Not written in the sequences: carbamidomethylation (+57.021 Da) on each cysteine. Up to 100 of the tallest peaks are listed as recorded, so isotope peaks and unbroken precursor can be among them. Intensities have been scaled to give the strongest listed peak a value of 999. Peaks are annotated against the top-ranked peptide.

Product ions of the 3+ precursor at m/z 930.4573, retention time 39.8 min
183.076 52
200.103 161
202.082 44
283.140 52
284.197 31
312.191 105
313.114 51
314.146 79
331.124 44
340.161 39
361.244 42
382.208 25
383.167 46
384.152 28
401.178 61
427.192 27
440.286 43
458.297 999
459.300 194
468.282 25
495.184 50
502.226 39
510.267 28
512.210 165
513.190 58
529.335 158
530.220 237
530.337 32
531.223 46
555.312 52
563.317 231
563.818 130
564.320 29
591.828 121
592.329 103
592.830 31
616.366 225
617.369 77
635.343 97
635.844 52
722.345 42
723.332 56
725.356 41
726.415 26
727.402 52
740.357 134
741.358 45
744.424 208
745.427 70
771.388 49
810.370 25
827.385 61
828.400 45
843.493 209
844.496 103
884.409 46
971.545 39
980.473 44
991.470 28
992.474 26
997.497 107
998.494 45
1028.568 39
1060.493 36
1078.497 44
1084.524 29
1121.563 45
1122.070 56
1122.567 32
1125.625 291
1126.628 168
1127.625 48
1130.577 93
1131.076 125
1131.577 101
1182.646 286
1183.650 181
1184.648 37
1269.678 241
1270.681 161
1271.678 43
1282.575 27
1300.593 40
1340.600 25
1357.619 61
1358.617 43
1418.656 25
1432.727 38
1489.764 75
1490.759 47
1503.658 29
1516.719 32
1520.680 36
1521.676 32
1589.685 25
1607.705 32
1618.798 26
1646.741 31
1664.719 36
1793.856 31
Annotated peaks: 361.244 y2; 458.297 y3; 529.335 y4; 616.366 y5; 744.424 y6; 843.493 y7; 971.545 y8; 1028.568 y9; 1125.625 y10; 563.317 y10^2; 1182.646 y11; 591.828 y11^2; 1269.678 y12; 635.343 y12^2; 1489.764 y14; 1618.798 y15; 1130.577 y22^2; 200.103 b2; 314.146 b3; 401.178 b4; 530.220 b5; 740.357 b7; 827.385 b8; 884.409 b9; 997.497 b10; 1084.524 b11; 1300.593 b13; 1357.619 b14; 1520.680 b15; 1607.705 b16; 440.286 y3-H2O; 726.415 y6-H2O; 727.402 y6-NH3; 1121.563 y22-H2O^2; 183.076 b2-NH3; 383.167 b4-H2O; 384.152 b4-NH3; 512.210 b5-H2O; 513.190 b5-NH3; 722.345 b7-H2O; 723.332 b7-NH3; 810.370 b8-NH3; 980.473 b10-NH3; 1340.600 b14-NH3; 1503.658 b15-NH3; 1646.741 b17-H2O; 502.226 a5; 202.082 int(NS); 283.140 int(PGQ); 284.197 int(PK[+86.0368]-CO); 312.191 int(PK[+86.0368]); 313.114 int(NSE-H2O); 331.124 int(NSE); 340.161 int(GPGQ); 382.208 int(PGQV); 468.282 int(PISGL); 510.267 int(PGQVQ); 555.312 int(PISGLS); 459.300 y3 M+1; 530.337 y4 M+1; 531.223 b5 M+1; 563.818 y10^2 M+1; 564.320 y10^2 M+2; 592.329 y11^2 M+1; 592.830 y11^2 M+2; 617.369 y5 M+1; 635.844 y12^2 M+1; 741.358 b7 M+1; 745.427 y6 M+1; 844.496 y7 M+1; 998.494 b10 M+1; 1122.070 y22-H2O^2 M+1; 1122.567 y22-H2O^2 M+2; 1126.628 y10 M+1; 1127.625 y10 M+2; 1131.076 y22^2 M+1; 1131.577 y22^2 M+2; 1183.650 y11 M+1; 1184.648 y11 M+2; 1270.681 y12 M+1; 1271.678 y12 M+2; 1358.617 b14 M+1; 1490.759 y14 M+1; 1521.676 b15 M+1
Proposed sequence: AQNSEPISGLSSEGYSGPGQVQSAPK[+86.0368]K, 90%
Matched intensity: 93%
Backbone bonds with an ion: 23 of 26
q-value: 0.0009
Stretches of unproven order: A1-Q2, P6-I7, K26-K27

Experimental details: Proteome-wide survey of lysine lactylation in the necrotrophic plant pathogen Botrytis cinerea. Mycelial proteins from a pooled set of cultures were digested, lactylated peptides were enriched with a pan anti-lactyllysine antibody and identified by LC-MS/MS; there is no comparison between conditions. Conditions of this sample: organism: Botrytis cinerea; strain: B05.10; material: mycelium; genotype: wild type; medium: YEPD; extract: anti-lactyllysine enriched tryptic peptides. For digestion, trypsin was used. Fragment spectra were generated by HCD and measured on Q Exactive HF.